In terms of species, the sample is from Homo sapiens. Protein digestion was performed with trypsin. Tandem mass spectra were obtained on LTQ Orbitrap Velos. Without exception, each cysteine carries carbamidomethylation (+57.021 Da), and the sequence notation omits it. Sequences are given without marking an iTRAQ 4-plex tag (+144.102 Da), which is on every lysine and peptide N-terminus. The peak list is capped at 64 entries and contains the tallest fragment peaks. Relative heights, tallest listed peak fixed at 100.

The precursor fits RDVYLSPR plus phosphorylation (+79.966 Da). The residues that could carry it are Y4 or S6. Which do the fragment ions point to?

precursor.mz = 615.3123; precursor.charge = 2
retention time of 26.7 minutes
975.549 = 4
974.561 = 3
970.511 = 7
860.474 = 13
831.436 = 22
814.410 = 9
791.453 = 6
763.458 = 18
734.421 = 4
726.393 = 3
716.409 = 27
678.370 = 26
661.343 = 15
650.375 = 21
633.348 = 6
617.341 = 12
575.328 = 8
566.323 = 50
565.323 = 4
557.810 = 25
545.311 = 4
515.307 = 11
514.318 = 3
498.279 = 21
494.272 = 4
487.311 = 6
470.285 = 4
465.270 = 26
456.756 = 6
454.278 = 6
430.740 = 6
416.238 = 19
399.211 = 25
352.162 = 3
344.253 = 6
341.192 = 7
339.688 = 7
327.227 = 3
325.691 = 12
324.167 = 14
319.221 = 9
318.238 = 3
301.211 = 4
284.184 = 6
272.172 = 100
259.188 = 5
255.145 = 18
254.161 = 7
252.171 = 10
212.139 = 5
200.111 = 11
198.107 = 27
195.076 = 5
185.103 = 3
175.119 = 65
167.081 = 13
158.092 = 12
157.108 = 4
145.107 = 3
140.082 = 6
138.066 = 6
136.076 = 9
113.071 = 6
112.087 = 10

Answer: S6 (RDVYLS[Phospho]PR). Looking at b4^2 at 339.688, b4 at 678.370 and b5 at 791.453, the match is with S6, not with Y4.

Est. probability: 0.99
Peak identities: 112.087 [immonium R-NH3] | 136.076 [immonium Y] | 145.107 [whole tag] | 157.108 [y1-H2O] | 158.092 [y1-NH3] | 175.119 [y1] | 254.161 [y2-H2O] | 255.145 [y2-NH3] | 272.172 [y2] | 301.211 [b1] | 339.688 [b4^2] | 341.192 [y3-H3PO4] | 399.211 [b2-NH3] | 416.238 [b2] | 430.740 [b6-H3PO4^2] | 454.278 [y4-H3PO4] | 487.311 [a3] | 498.279 [b3-NH3] | 515.307 [b3] | 566.323 [p-H3PO4^2] | 617.341 [y5-H3PO4] | 650.375 [a4] | 661.343 [b4-NH3] | 678.370 [b4] | 716.409 [y6-H3PO4] | 763.458 [a5] | 791.453 [b5] | 831.436 [y7-H3PO4] | 860.474 [b6-H3PO4]